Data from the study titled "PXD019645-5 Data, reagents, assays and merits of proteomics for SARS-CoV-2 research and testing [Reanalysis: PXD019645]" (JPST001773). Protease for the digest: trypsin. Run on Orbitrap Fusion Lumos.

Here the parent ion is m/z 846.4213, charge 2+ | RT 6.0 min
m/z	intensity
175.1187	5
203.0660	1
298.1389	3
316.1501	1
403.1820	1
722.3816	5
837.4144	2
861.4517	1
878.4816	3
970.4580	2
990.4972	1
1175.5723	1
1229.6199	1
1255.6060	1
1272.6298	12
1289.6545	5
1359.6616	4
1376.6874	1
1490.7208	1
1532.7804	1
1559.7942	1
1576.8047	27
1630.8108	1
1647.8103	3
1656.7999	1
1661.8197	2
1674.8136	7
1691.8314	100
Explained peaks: y1 at 175.1187 | b2 at 203.0660 | b3-H2O at 298.1389 | b3 at 316.1501 | b4 at 403.1820 | y6 at 722.3816 | precursor-H2O 2+ at 837.4144 | y7-NH3 at 861.4517 | y7 at 878.4816 | b9 at 970.4580 | y8-NH3 at 990.4972 | y10-NH3 at 1175.5723 | y11-NH3 at 1272.6298 | y11 at 1289.6545 | y12-NH3 at 1359.6616 | y12 at 1376.6874 | y14 at 1576.8047 | precursor at 1691.8314
Call: DSLSPGQERPYSTVR
Certainty: 0.99
Could also be: none
Modifications: none | Formula: C71H114N22O26 | Theoretical neutral mass: 1690.8275 Da | Explained intensity: 89% | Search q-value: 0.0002 | Order taken from the database: P5-E8, P10-V14